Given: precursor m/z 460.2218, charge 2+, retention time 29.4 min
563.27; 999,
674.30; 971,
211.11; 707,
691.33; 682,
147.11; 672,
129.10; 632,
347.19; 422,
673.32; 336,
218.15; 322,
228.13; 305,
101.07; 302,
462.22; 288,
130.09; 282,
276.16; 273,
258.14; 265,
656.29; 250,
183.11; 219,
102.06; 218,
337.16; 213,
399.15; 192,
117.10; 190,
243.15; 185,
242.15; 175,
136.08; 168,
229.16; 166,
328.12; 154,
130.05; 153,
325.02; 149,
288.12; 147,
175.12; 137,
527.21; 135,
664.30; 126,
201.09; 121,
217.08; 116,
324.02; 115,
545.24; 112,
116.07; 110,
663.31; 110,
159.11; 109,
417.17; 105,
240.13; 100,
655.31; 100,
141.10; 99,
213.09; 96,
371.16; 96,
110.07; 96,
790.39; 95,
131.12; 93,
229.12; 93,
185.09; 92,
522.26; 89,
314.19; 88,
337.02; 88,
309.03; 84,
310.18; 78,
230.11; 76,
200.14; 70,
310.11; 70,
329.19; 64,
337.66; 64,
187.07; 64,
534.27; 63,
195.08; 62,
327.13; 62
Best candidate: (ac)-SVQTDAEK - 99%
Formula: C37H62N10O17
Cleavages seen: 7 of 7
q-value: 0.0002
Organism: Bombyx mori
Order taken from the database: none
Ion assignments:
101.07,Q immonium
102.06,a1
129.10,y1-H2O
130.05,b1
130.09,y1-NH3
147.11,y1
187.07,int. DA
200.14,int. VQ-CO
201.09,int. AE
211.11,b2-H2O
217.08,int. TD
228.13,int. VQ
229.12,b2
230.11,int. QT
258.14,y2-H2O
276.16,y2
288.12,int. TDA
329.19,a3
337.16,y6-H2O^2
347.19,y3
462.22,y4
563.27,y5
673.32,y6-H2O
674.30,y6-NH3
691.33,y6
790.39,y7

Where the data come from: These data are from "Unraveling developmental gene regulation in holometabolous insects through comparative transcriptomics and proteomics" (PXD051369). Source species: Bombyx mori. Sample conditions: material: whole animal; time: egg, freshly laid (white); stage: egg. The proteins had been digested by trypsin. The mass spectrometer used was Orbitrap Exploris 480, with HCD as the fragmentation method.